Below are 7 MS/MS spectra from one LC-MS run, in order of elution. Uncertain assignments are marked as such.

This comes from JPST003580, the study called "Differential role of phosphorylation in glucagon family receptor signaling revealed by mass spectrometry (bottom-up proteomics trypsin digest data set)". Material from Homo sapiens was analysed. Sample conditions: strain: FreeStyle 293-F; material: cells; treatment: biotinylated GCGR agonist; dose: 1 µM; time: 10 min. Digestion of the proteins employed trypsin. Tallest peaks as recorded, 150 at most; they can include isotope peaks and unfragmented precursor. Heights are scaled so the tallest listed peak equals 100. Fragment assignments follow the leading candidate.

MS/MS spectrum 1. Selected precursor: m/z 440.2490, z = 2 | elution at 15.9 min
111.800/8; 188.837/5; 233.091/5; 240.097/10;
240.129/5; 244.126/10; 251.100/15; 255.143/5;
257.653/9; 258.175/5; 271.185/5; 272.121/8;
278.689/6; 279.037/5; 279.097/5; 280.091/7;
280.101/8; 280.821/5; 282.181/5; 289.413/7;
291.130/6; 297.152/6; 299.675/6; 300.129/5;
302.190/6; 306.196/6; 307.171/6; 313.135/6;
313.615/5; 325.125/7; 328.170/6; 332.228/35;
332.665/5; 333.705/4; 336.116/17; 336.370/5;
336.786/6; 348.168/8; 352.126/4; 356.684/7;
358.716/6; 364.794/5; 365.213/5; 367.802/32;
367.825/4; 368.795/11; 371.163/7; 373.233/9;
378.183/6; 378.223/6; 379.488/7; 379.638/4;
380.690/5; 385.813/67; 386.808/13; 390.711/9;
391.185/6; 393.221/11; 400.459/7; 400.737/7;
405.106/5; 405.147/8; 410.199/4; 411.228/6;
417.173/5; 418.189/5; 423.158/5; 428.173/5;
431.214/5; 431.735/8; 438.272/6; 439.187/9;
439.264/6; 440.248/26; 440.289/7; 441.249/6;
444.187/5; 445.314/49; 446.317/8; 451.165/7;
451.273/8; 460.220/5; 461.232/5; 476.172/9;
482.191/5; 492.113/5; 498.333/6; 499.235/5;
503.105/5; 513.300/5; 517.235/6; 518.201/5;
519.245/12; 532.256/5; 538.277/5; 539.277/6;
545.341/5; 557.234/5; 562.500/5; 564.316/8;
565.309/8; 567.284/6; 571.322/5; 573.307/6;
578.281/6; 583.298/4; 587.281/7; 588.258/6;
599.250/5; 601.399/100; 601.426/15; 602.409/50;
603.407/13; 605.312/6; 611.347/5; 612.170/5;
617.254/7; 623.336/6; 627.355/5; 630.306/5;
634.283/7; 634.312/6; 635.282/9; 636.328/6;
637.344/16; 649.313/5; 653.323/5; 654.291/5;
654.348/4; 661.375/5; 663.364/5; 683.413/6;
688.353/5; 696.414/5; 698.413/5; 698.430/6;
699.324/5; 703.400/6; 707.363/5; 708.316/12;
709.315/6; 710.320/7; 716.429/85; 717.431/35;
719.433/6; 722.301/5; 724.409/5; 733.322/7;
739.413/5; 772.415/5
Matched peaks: nothing assigned
Proposed sequence: unknown

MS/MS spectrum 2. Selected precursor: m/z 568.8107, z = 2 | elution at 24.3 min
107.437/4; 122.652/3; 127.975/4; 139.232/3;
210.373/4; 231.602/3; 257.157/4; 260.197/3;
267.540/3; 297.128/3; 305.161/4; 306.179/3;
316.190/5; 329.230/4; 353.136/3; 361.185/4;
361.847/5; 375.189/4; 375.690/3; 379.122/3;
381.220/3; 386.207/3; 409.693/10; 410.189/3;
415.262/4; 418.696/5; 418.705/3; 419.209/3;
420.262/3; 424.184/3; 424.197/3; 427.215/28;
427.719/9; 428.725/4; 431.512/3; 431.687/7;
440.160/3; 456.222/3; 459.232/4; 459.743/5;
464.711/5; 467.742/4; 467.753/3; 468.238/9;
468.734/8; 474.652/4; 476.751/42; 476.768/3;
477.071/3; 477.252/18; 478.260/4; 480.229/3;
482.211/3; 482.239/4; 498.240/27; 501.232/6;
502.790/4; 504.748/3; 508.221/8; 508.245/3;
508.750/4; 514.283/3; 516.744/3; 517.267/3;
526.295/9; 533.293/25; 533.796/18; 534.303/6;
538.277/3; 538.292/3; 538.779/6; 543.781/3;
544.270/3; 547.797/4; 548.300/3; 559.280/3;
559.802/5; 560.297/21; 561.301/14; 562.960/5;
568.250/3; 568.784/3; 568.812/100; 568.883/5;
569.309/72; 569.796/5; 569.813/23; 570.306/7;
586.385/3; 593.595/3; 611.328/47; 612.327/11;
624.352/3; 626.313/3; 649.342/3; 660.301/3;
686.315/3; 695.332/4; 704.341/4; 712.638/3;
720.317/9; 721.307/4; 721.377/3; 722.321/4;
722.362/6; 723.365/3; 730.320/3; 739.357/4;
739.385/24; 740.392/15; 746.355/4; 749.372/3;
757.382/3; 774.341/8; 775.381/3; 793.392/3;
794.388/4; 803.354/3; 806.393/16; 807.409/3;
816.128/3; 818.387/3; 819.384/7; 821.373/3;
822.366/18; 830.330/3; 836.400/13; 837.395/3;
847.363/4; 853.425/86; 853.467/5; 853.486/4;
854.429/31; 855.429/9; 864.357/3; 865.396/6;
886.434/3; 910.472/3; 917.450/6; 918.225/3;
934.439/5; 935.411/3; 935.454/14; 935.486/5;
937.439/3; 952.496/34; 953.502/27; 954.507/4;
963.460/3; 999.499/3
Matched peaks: 361.19 (y2), 381.22 (b4-NH3), 418.71 (y6-NH3²⁺), 419.21 (y6-NH3²⁺ 13C), 427.22 (y6²⁺), 427.72 (y6²⁺ 13C), 467.74 (y7-H2O²⁺), 468.24 (y7-NH3²⁺), 476.75 (y7²⁺), 477.25 (y7²⁺ 13C), 480.23 (y3-H2O), 498.24 (y3), 526.30 (b5), 533.29 (y8²⁺), 533.80 (y8²⁺ 13C), 559.80 (p-H2O²⁺), 560.30 (p-NH3²⁺), 568.81 (p²⁺), 569.31 (p²⁺ 13C), 569.81 (p²⁺ 13C2), 611.33 (y4), 612.33 (y4 13C), 721.38 (y5-H2O), 722.36 (y5-NH3), 723.37 (y5-NH3 13C), 739.39 (y5), 740.39 (y5 13C), 836.40 (y6-NH3), 853.43 (y6), 854.43 (y6 13C), 855.43 (y6 13C2), 935.45 (y7-NH3), 952.50 (y7), 953.50 (y7 13C), 954.51 (y7 13C2)
Proposed sequence: ALVNQLHE(+57.02)R [50%]; else ALVNQLH(+57.02)ER [20%]

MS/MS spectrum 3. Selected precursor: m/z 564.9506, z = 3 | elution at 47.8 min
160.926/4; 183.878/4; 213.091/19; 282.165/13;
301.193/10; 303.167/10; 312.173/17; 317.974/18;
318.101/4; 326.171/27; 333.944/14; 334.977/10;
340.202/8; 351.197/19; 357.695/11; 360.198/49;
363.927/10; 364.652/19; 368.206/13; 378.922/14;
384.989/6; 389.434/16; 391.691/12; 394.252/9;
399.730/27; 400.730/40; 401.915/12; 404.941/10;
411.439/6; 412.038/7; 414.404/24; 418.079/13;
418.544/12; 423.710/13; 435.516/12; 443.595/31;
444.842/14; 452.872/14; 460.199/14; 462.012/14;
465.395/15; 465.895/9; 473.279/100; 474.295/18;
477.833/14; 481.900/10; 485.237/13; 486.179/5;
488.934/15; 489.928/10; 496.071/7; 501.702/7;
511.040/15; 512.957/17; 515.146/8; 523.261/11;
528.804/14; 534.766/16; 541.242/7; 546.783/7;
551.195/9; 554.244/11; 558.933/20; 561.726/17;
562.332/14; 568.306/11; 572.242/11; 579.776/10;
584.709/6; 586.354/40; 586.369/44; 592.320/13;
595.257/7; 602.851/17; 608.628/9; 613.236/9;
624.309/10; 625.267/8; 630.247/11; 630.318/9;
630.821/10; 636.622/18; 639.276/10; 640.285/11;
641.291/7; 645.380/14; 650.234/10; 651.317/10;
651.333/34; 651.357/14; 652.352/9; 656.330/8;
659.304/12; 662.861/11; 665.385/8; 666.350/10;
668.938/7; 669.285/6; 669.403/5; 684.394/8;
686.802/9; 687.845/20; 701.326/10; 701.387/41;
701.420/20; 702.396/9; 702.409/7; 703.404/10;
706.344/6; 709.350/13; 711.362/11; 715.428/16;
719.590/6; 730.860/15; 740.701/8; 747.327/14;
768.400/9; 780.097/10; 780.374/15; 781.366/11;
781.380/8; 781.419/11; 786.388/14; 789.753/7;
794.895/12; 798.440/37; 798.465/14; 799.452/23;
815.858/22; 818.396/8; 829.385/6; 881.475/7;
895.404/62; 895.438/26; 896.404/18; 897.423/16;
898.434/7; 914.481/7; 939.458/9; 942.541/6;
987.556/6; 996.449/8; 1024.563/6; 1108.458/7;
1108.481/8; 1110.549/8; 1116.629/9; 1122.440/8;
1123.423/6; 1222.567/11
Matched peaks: 326.17 (b5²⁺), 340.20 (a3), 351.20 (y6²⁺), 360.20 (y3), 368.21 (b3), 399.73 (y7²⁺), 473.28 (y4), 554.24 (b9²⁺), 586.37 (y5), 651.33 (b5), 701.39 (y6), 702.40 (y6 13C), 780.37 (b6), 781.38 (b6 13C), 781.42 (y7-NH3), 798.44 (y7), 895.40 (b7), 896.40 (b7 13C)
Proposed sequence: (+57.02)-GPRPWEDPDLLQGR [65%]

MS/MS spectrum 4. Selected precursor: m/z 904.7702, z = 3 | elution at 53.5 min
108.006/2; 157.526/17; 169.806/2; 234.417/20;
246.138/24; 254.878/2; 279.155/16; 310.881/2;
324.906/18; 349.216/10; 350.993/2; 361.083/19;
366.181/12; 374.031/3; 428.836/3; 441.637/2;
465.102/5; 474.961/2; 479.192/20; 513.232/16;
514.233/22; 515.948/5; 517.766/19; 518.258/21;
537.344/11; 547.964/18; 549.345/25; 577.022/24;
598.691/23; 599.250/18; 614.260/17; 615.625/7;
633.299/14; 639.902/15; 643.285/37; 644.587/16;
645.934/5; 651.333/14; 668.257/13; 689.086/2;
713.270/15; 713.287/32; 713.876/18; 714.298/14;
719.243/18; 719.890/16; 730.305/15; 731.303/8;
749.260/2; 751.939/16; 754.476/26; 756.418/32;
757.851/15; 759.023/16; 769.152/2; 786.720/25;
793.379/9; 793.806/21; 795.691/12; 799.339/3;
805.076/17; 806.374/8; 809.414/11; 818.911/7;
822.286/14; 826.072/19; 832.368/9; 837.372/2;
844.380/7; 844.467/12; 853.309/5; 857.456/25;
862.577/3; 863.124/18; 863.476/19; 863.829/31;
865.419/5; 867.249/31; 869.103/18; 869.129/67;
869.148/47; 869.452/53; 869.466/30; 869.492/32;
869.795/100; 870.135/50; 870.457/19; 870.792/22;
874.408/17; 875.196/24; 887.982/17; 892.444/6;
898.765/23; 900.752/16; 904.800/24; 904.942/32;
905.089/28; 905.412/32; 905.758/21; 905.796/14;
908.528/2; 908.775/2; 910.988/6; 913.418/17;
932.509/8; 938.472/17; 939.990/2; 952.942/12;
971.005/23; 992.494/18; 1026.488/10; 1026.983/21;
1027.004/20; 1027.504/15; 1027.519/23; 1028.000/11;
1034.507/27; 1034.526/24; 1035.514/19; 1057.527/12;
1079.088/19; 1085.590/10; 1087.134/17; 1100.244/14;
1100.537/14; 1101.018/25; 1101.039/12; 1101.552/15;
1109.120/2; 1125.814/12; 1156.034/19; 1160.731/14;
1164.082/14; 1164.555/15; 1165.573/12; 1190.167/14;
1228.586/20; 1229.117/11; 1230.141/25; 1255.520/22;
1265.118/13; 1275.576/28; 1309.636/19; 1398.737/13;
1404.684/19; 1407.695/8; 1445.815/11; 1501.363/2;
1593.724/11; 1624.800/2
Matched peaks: 513.23 (b4), 514.23 (b4 13C), 517.77 (y10²⁺), 643.29 (b5-NH3), 651.33 (y5), 730.31 (b6-NH3), 731.30 (b6-NH3 13C), 809.41 (y7), 874.41 (y16-NH3²⁺), 898.77 (p-NH3³⁺), 1026.49 (y19²⁺), 1026.98 (y19²⁺ 13C), 1034.51 (y10), 1035.51 (y10 13C), 1164.08 (y21²⁺), 1164.56 (y11-NH3), 1309.64 (y12)
Proposed sequence: QQQQFSSLDDKPQFPGASAEFIDK at M+1 [25%]

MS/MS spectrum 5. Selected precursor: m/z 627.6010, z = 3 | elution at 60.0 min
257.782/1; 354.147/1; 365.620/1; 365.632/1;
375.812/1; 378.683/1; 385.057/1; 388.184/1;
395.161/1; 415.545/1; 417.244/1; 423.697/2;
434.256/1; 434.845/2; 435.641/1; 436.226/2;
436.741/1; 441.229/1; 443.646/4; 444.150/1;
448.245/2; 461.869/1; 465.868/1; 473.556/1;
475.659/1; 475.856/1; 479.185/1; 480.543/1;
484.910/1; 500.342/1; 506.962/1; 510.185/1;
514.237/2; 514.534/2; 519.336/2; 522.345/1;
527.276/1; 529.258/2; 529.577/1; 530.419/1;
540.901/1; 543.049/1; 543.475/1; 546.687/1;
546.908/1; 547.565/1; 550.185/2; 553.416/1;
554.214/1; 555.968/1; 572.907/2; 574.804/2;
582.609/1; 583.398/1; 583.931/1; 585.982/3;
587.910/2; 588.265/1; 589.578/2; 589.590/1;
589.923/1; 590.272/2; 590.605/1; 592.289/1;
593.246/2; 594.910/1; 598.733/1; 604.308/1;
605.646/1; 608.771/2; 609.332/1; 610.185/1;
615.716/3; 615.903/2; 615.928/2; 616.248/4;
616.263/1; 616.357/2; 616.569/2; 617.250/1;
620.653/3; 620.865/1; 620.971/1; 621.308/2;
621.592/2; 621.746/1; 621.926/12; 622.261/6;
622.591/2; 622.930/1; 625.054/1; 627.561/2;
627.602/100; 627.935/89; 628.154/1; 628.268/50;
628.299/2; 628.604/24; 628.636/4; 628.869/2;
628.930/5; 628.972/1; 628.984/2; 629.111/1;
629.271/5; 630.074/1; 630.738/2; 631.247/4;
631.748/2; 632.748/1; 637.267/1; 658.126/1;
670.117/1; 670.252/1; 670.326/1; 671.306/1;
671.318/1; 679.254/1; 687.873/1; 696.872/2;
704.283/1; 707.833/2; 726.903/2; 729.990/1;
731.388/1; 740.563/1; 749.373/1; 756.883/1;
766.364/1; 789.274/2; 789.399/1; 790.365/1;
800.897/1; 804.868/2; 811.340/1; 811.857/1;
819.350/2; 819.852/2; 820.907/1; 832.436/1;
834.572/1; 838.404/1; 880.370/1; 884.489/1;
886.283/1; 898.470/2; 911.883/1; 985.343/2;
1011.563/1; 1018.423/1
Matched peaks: 436.23 (y3), 589.58 (y14³⁺), 621.31 (y5), 621.59 (p-H2O³⁺), 621.93 (p-NH3³⁺), 622.26 (p-NH3³⁺ 13C), 622.59 (p-NH3³⁺ 13C2), 622.93 (p-NH3³⁺ 13C3), 637.27 (y10-H2O²⁺), 749.37 (y6), 819.35 (y13²⁺), 819.85 (y13²⁺ 13C), 886.28 (b7), 985.34 (b8)
Proposed sequence: NEQAFEEVFQNANFR and a calcium ion in place of two protons (+37.947 Da), position not fixed by the fragments [40%]

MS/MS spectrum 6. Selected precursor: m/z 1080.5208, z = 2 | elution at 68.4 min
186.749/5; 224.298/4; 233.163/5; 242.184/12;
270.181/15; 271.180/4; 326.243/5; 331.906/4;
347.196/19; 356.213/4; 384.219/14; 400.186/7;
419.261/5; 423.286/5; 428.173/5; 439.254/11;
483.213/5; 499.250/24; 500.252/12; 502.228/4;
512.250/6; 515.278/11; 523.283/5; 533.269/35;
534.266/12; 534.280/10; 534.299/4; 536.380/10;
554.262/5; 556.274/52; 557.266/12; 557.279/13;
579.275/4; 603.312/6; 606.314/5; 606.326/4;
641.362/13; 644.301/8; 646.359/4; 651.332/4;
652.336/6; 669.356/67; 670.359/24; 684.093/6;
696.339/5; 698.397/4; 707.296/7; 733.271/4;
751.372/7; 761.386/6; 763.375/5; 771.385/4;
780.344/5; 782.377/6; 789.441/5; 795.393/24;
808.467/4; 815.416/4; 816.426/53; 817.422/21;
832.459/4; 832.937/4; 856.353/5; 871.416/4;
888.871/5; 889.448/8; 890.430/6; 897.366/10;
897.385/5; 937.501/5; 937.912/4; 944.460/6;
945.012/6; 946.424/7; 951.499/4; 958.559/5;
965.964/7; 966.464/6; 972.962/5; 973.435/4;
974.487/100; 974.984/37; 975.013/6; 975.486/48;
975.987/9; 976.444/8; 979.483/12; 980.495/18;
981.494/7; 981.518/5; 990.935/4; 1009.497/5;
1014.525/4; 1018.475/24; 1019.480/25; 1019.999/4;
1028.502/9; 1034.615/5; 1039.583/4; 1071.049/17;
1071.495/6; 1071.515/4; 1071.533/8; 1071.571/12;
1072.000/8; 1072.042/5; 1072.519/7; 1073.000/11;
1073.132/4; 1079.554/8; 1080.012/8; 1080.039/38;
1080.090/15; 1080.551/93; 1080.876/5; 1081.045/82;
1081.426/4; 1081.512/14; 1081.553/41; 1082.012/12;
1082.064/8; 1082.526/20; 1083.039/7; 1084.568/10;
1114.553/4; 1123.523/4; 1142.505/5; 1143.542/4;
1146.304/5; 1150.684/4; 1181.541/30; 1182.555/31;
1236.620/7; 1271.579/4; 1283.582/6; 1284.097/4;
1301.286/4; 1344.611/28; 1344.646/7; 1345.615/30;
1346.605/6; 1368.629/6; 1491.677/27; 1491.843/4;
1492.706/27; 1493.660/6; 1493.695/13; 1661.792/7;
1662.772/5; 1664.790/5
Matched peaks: 242.18 (a2), 270.18 (b2), 347.20 (y3), 384.22 (b3), 499.25 (b4), 500.25 (LWAE internal), 533.27 (y4), 556.27 (b5), 557.28 (b5 13C), 641.36 (a6), 646.36 (y5), 652.34 (b6-NH3), 669.36 (b6), 670.36 (b6 13C), 761.39 (y6), 816.43 (b7), 817.42 (b7 13C), 871.42 (y7-H2O), 889.45 (y7), 979.48 (b8), 1018.48 (y8), 1019.48 (y8 13C), 1071.50 (p-H2O²⁺), 1181.54 (y9), 1271.58 (b10), 1344.61 (y10), 1345.62 (y10 13C), 1491.68 (y11), 1661.79 (y13)
Proposed sequence: (+57.02)-VINDGLFYYEQDLWAEK [75%]

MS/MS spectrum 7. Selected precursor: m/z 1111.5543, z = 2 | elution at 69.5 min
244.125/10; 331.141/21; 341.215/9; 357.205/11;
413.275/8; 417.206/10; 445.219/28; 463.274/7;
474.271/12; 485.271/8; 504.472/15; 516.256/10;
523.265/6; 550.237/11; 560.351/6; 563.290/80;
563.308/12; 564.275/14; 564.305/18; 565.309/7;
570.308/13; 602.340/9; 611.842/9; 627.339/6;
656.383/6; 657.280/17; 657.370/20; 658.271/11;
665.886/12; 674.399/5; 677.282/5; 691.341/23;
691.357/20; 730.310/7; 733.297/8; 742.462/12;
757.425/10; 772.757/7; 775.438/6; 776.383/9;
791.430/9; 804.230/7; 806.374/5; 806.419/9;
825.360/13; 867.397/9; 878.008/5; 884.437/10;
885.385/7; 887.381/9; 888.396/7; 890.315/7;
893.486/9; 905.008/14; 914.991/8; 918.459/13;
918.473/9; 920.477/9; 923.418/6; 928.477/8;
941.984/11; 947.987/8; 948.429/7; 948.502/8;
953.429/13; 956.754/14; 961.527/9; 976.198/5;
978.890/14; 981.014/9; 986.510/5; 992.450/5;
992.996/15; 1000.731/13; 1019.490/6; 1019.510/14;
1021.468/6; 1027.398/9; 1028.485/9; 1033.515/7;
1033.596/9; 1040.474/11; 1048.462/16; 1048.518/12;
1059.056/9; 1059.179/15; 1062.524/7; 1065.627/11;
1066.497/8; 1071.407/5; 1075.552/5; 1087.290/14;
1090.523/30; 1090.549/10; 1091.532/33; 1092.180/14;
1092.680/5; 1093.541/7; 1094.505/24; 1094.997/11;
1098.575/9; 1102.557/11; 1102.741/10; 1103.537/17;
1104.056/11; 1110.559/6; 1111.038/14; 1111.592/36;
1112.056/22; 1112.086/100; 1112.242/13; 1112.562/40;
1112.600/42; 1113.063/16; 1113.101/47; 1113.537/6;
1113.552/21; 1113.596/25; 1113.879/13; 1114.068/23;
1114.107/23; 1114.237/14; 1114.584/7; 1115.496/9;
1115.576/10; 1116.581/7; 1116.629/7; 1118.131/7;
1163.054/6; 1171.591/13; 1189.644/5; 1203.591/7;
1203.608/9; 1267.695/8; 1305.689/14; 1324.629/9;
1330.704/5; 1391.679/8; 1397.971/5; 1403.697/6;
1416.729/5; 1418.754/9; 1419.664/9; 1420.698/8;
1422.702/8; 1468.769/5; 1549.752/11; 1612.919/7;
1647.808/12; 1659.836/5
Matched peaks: 331.14 (b3-H2O), 413.28 (SLLV internal), 563.29 (y4), 656.38 (b6-H2O), 657.37 (b6-NH3), 674.40 (b6), 691.36 (y5), 806.37 (y6), 918.46 (b8), 928.48 (y16-H2O²⁺), 981.01 (y17²⁺), 1019.51 (b9), 1033.52 (y8), 1090.52 (y9), 1091.53 (y9 13C), 1102.56 (p-H2O²⁺), 1114.58 (b10-H2O), 1115.58 (b10-NH3), 1116.58 (b10-NH3 13C), 1171.59 (b11-H2O), 1203.61 (y10), 1416.73 (b13), 1419.66 (y12), 1647.81 (y14), 1659.84 (b15)
Proposed sequence: NFSLLVEDTLGNIDQPQYR [70%]